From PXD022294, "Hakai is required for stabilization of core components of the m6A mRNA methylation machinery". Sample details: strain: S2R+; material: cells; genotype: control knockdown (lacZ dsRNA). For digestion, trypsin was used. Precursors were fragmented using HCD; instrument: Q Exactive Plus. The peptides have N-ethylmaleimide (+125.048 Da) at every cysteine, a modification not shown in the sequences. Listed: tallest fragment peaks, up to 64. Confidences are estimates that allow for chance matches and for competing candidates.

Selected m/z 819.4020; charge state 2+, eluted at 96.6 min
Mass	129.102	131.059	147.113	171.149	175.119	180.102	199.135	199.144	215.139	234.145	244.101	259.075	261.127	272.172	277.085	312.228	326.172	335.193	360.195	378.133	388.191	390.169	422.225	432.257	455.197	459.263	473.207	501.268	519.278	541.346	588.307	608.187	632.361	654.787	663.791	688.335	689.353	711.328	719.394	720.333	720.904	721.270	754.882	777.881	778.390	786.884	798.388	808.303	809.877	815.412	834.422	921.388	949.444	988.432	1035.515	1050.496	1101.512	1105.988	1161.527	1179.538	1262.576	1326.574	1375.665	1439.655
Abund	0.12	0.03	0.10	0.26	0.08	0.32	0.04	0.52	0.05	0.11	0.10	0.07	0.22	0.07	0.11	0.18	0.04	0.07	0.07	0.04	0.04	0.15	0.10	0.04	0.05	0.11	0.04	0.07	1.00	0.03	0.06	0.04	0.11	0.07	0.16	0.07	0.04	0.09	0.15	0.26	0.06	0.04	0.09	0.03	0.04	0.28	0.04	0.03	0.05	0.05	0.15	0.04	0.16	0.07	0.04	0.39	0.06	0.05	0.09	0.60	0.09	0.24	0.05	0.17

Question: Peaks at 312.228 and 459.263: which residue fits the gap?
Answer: gap=147.035; residue=methionine (M) with oxidation; residue mass=147.035

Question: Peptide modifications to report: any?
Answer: Yes, modified as follows: oxidation on M4.

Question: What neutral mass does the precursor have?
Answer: 1636.789 Da. Working: subtract the proton mass 1.00728 from the m/z, then multiply by 2.

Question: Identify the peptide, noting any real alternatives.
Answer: VVLM(ox)ETDDSLPSTSK
How sure: high, 99%

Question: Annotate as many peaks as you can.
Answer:
129.102 → y1-H2O
147.113 → y1
171.149 → a2
199.144 → b2
234.145 → y2
259.075 → M(ox)E-H2O internal
261.127 → LM(ox) internal
277.085 → M(ox)E internal
312.228 → b3
335.193 → y3
360.195 → VLM(ox) internal
378.133 → M(ox)ET internal
390.169 → LM(ox)E internal
422.225 → y4
459.263 → b4
501.268 → y5-H2O
519.278 → y5
588.307 → b5
632.361 → y6
654.787 → y12-H2O 2+
663.791 → y12 2+
688.335 → y13-CH4SO 2+
689.353 → b6
711.328 → y13-H2O 2+
719.394 → y7
720.333 → y13 2+
834.422 → y8
949.444 → y9
988.432 → b9-H2O
1050.496 → y10
1101.512 → b10-H2O
1161.527 → y11-H2O
1179.538 → y11
1262.576 → y12-CH4SO
1326.574 → y12
1375.665 → y13-CH4SO
1439.655 → y13

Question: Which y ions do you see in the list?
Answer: y1, y2, y3, y4, y5, y6, y7, y8, y9, y10, y11, y12 and y13.

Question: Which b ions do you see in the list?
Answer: b2, b3, b4, b5 and b6.

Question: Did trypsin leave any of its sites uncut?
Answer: Zero missed sites.

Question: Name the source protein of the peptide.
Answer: E3 ubiquitin-protein ligase hyd (hyd, P51592), residues 2175 to 2189.